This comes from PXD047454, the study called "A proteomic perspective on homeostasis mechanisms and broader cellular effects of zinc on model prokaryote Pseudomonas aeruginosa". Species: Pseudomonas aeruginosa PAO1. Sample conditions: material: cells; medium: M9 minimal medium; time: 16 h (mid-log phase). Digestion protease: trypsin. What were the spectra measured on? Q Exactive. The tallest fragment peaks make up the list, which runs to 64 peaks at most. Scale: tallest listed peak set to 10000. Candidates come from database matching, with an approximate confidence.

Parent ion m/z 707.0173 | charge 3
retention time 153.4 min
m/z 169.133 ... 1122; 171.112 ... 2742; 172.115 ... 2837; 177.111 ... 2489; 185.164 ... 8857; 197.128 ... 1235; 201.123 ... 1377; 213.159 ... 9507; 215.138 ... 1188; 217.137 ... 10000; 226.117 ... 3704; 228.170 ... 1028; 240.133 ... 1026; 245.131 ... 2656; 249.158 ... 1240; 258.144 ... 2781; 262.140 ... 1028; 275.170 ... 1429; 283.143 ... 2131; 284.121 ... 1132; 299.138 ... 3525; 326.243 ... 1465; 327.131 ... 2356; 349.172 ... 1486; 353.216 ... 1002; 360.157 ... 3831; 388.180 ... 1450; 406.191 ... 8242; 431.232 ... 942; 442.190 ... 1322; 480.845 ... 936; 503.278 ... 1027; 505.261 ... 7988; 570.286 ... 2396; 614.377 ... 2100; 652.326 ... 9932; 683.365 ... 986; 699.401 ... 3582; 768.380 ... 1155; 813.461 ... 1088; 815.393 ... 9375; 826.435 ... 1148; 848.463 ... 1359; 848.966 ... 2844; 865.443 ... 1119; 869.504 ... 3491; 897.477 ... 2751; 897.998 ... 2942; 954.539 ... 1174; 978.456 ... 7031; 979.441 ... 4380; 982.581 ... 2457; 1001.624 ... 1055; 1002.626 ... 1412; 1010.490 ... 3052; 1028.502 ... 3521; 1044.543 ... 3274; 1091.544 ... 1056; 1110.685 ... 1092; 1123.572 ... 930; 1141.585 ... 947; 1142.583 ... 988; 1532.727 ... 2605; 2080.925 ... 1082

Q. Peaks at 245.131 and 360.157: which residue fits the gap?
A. Subtraction gives 115.026, which matches the residue mass of aspartate (D) (115.027).

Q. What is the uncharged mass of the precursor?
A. Take the m/z, subtract 1.00728, multiply what remains by 3, and you get 2118.030 Da.

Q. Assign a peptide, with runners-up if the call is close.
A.
- MLDVKPADGTLYYFVGSDK	99%

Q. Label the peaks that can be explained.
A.
* 197.128 = int. TL-18
* 215.138 = int. TL
* 217.137 = a2
* 228.170 = int. VK
* 245.131 = b2
* 262.140 = y2
* 299.138 = int. YY-28
* 327.131 = int. YY
* 349.172 = y3
* 360.157 = b3
* 388.180 = y4-18
* 406.191 = y4
* 442.190 = int. PADGT
* 505.261 = y5
* 570.286 = b5-17
* 652.326 = y6
* 815.393 = y7
* 978.456 = y8
* 1010.490 = b10-18
* 1028.502 = b10
* 1091.544 = y9
* 1123.572 = b11-18
* 1141.585 = b11
* 1142.583 = b11 iso1
* 1532.727 = y14

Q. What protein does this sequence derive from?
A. 3-hydroxyacyl-[acyl-carrier-protein] dehydratase FabZ (fabZ, Q9HXY7), residues 76 to 94.